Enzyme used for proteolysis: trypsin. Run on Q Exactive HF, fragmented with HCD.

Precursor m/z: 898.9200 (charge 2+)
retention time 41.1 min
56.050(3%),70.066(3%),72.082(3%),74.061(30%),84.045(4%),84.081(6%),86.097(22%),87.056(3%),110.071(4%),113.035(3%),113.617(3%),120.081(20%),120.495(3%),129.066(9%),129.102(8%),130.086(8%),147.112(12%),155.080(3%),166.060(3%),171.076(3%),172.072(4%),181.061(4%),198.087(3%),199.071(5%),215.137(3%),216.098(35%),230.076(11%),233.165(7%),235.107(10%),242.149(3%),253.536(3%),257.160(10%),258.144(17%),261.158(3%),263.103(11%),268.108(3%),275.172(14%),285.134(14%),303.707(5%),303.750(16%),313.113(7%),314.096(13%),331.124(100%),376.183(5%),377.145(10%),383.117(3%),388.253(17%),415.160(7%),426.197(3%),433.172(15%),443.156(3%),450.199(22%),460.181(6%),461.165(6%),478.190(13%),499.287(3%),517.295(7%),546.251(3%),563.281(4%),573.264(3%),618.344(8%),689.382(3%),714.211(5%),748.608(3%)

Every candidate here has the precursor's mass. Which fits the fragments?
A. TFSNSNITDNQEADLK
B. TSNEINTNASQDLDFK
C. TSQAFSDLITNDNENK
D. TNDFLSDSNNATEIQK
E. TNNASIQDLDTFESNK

D fits best. Looking at matched b and y ions, we get 2 for A, 1 for B, 2 for C, 9 for D and 3 for E.

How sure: confident
Matched peaks: 74.06 = a1; 84.05 = immonium E-H2O; 84.08 = immonium K-NH3; 86.10 = immonium L/I; 87.06 = immonium N; 120.08 = immonium F; 129.10 = y1-H2O; 130.09 = y1-NH3; 147.11 = y1; 198.09 = b2-H2O; 199.07 = b2-NH3; 216.10 = b2; 230.08 = int ND; 233.17 = int FL-CO; 235.11 = int DF-CO; 242.15 = int IQ; 257.16 = y2-H2O; 258.14 = y2-NH3; 261.16 = int FL; 263.10 = int DF; 275.17 = y2; 313.11 = b3-H2O; 314.10 = b3-NH3; 331.12 = b3; 376.18 = int DFL; 377.15 = int NDF; 388.25 = y3; 450.20 = a4; 460.18 = b4-H2O; 461.17 = b4-NH3; 478.19 = b4; 499.29 = y4-H2O; 517.30 = y4; 573.26 = b5-H2O; 618.34 = y5; 689.38 = y6